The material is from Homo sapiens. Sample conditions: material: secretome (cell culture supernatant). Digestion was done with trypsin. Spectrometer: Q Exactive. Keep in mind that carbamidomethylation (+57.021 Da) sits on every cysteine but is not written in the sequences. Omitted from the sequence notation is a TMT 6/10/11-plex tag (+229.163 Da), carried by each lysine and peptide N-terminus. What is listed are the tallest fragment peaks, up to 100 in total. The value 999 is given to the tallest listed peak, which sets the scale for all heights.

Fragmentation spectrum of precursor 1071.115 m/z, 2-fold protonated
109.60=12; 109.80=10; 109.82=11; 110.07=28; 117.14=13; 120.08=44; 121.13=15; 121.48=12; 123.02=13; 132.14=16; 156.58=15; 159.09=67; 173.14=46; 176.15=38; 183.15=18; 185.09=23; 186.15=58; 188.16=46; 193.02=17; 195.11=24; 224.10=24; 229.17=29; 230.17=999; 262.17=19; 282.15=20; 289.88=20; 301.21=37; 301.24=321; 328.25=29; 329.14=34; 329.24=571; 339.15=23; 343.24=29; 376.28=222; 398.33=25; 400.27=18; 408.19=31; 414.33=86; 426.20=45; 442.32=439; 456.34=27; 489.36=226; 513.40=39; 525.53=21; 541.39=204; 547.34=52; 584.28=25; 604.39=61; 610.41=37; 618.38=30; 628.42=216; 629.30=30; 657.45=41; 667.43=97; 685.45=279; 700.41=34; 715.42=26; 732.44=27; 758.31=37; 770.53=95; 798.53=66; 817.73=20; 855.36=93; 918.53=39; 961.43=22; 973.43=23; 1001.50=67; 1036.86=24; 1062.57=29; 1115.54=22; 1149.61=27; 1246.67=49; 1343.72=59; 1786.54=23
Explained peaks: immonium W 159.09, int(PP) 195.11, tag ion 230.17, int(PPS) 282.15, a1 301.24, b1 329.24, y1 376.28, a2 414.33, int(PPSGS) 426.20, b2 442.32, y2 489.36, a3 513.40, b3 541.39, y3 604.39, b4-18 610.41, b4 628.42, a5 657.45, b5-18 667.43, b5 685.45, y4-17 715.42, y4 732.44, a6 770.53, b6 798.53, y5 918.53, y7 1062.57, y8 1149.61, y9 1246.67, y10 1343.72
Shortlist: {"VLVSGLPPSGSWQDLK": "90%"}
PTMs: only the fixed ones
Share of listed intensity explained: 77%
Bonds covered: 14 of 15
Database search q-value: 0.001
From protein: Serine/arginine-rich splicing factor 9 (SRSF9, Q13242)
Species: Homo sapiens
Residues the ladder does not order: G10-S11